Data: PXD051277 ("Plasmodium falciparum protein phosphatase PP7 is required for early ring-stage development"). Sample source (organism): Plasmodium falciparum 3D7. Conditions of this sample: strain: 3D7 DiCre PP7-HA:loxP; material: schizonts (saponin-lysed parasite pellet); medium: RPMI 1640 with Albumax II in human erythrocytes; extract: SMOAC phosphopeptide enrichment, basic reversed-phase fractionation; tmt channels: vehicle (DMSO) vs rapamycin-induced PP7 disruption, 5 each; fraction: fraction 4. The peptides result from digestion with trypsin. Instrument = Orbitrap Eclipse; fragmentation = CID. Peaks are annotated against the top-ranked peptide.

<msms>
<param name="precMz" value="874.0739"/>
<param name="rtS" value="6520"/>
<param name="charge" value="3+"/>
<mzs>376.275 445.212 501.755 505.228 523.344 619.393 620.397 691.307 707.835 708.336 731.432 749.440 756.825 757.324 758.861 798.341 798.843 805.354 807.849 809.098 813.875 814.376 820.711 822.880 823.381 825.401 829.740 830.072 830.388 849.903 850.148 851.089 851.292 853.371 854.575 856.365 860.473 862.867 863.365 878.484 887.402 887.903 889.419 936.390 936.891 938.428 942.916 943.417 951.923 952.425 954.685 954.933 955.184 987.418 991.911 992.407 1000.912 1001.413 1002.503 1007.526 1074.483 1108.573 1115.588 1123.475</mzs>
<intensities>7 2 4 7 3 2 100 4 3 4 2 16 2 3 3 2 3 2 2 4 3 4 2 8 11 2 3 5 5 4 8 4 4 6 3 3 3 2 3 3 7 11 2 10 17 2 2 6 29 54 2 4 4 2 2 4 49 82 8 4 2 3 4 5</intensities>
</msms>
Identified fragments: 376.275 -> y1; 445.212 -> b5++; 501.755 -> b6++; 523.344 -> y2; 620.397 -> y3; 707.835 -> b10-H3PO4++; 708.336 -> b10-H3PO4++ iso1; 731.432 -> y4-H2O; 749.440 -> y4; 756.825 -> b10++; 757.324 -> b10++ iso1; 798.341 -> b11-H2O++; 798.843 -> b11-H2O++ iso1; 822.880 -> b12-H3PO4++; 823.381 -> b12-H3PO4++ iso1; 860.473 -> y5-H2O; 862.867 -> b12-H2O++; 863.365 -> b12-H2O++ iso1; 878.484 -> y5; 887.402 -> b13-H3PO4++; 887.903 -> b13-H3PO4++ iso1; 889.419 -> b5; 936.390 -> b13++; 936.891 -> b13++ iso1; 951.923 -> b14-H3PO4++; 952.425 -> b14-H3PO4++ iso1; 991.911 -> b14-H2O++; 992.407 -> b14-NH3++; 1000.912 -> b14++; 1001.413 -> b14++ iso1; 1002.503 -> b6; 1007.526 -> y6; 1108.573 -> y7; 1115.588 -> b7
Peptide call: [+229.1629]-HMYNNILS[+79.9663]DDTEEEPFK[+229.1629]
Confidence: near certain
Monoisotopic mass: 2619.1970 Da
Error: +1.1 ppm
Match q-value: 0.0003
Protein: Amino acid transporter, putative (PF3D7_1208400, Q8I5W4)
Precursor neutral mass: 2619.200 Da
Order taken from the database: H1-N5, S8-D10